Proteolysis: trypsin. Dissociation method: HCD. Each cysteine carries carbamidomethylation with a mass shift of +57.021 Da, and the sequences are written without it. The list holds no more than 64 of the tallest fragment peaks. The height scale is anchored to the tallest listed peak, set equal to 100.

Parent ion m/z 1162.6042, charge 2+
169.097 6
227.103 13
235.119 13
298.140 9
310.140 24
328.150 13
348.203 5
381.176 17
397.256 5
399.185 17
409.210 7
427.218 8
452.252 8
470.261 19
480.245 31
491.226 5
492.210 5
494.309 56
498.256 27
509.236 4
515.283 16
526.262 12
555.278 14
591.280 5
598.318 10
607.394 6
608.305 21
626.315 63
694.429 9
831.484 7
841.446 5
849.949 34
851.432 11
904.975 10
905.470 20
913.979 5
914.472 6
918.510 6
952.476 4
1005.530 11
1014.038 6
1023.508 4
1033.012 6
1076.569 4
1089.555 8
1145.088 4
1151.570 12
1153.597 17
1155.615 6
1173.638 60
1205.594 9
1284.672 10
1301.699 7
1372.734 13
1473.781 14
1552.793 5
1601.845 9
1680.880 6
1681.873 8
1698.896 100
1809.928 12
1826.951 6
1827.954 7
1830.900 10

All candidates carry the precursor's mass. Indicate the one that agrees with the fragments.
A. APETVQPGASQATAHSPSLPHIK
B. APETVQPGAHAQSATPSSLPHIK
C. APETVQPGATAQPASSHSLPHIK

APETVQPGATAQPASSHSLPHIK, option C. b and y ions with a match: 20 for A, 20 for B and 28 for C.

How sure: almost certain, 99%
Annotation: 397.256 [y3], 494.309 [y4], 607.394 [y5], 694.429 [y6], 831.484 [y7], 918.510 [y8], 1173.638 [y11], 1301.699 [y12], 1372.734 [y13], 1473.781 [y14], 1601.845 [y16], 1698.896 [y17], 849.949 [y17++], 1826.951 [y18], 913.979 [y18++], 1014.038 [y20++], 169.097 [b2], 298.140 [b3], 399.185 [b4], 498.256 [b5], 626.315 [b6], 851.432 [b9], 952.476 [b10], 1023.508 [b11], 1151.570 [b12], 1830.900 [b19], 1033.012 [b21++], 1089.555 [b22++], 1284.672 [y12-NH3], 1680.880 [y17-H2O], 1681.873 [y17-NH3], 1809.928 [y18-NH3], 904.975 [y18-H2O++], 905.470 [y18-NH3++], 381.176 [b4-H2O], 480.245 [b5-H2O], 608.305 [b6-H2O], 470.261 [a5], 598.318 [a6], 1153.597 [precursor-H2O++], 227.103 [PE internal], 235.119 [PH internal], 310.140 [PET-H2O internal], 328.150 [PET internal], 348.203 [LPH internal], 427.218 [PETV internal], 526.262 [PGATAQ internal], 555.278 [PETVQ internal], 1827.954 [y18 iso1]